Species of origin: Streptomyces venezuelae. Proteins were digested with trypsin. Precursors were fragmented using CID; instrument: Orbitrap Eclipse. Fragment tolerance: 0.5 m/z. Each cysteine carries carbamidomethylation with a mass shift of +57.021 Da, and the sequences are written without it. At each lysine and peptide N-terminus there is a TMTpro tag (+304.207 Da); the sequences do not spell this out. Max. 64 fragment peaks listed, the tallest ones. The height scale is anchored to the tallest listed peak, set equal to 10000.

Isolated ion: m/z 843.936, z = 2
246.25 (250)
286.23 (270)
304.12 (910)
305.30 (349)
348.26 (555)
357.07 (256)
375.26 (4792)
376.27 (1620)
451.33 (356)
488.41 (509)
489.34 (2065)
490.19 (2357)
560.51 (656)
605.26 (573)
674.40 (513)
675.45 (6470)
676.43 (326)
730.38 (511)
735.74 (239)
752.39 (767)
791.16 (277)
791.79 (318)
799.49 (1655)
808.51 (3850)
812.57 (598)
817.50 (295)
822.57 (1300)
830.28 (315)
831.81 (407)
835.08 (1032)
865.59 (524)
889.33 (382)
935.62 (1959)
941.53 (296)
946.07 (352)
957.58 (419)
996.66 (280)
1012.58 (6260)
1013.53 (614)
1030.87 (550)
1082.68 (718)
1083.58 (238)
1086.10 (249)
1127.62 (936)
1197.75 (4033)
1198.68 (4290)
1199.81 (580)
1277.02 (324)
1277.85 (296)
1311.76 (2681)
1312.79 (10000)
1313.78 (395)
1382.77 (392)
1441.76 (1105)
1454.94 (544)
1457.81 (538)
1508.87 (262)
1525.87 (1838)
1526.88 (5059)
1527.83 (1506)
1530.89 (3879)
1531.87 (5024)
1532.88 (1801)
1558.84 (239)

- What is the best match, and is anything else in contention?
  ALADFLFDDERA (99%)

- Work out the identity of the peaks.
  1312.79 b9
675.45 b4
1012.58 y8
375.26 y3
1198.68 y10
1197.75 b8
1311.76 y11
490.19 y4
489.34 b2
935.62 b6
799.49 b11^2
376.27 b1
822.57 b5
1441.76 b10
835.08 prec-18^2
1127.62 y9
752.39 y6
1082.68 b7
560.51 b3
1013.53 y8 iso1
1199.81 y10 iso1
605.26 y5
348.26 a1
865.59 y7
1313.78 b9 iso1
676.43 b4 iso1
246.25 y2
1083.58 b7 iso1

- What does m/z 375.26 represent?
  m/z 375.26 corresponds to y3, i.e. the last 3 residues (ERA), charge 1+.

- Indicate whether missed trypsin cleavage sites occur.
  No cut occurred after R11, so the count is 1.

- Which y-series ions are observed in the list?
  y2, y3, y4, y5, y6, y7, y8, y9, y10 and y11.

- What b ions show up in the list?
  b1, b2, b3, b4, b5, b6, b7, b8, b9, b10 and b11.